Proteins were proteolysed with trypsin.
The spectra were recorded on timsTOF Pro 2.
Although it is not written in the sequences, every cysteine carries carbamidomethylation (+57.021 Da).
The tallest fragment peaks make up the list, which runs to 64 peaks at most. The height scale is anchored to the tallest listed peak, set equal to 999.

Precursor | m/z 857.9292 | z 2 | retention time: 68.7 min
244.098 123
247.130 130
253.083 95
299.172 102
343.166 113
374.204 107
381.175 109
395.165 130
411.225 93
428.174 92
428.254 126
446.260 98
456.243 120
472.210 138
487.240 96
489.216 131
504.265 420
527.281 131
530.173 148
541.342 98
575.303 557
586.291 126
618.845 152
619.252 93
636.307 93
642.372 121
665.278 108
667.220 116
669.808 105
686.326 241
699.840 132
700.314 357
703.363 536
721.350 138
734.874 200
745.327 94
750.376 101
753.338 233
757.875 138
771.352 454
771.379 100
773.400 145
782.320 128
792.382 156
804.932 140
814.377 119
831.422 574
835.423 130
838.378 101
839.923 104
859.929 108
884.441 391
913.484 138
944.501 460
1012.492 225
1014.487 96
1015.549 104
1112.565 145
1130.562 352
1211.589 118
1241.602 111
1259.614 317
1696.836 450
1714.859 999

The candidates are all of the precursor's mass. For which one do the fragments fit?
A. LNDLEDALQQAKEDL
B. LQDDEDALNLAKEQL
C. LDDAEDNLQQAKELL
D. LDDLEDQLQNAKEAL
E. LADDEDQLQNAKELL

A, peptide LNDLEDALQQAKEDL. Per candidate, the matched b and y ions number 18 for A, 2 for B, 1 for C, 2 for D and 1 for E.

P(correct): 0.99
Peak assignments: 247.130 = y2, 343.166 = b3, 428.254 = a4, 456.243 = b4, 487.240 = y4-NH3, 504.265 = y4, 575.303 = y5, 686.326 = y6-NH3, 700.314 = b6, 703.363 = y6, 734.874 = b13^2, 753.338 = b7-H2O, 771.352 = b7, 792.382 = b14^2, 831.422 = y7, 884.441 = b8, 944.501 = y8, 1012.492 = b9, 1015.549 = y9, 1112.565 = y10-H2O, 1130.562 = y10, 1211.589 = b11, 1241.602 = y11-H2O, 1259.614 = y11, 1714.859 = precursor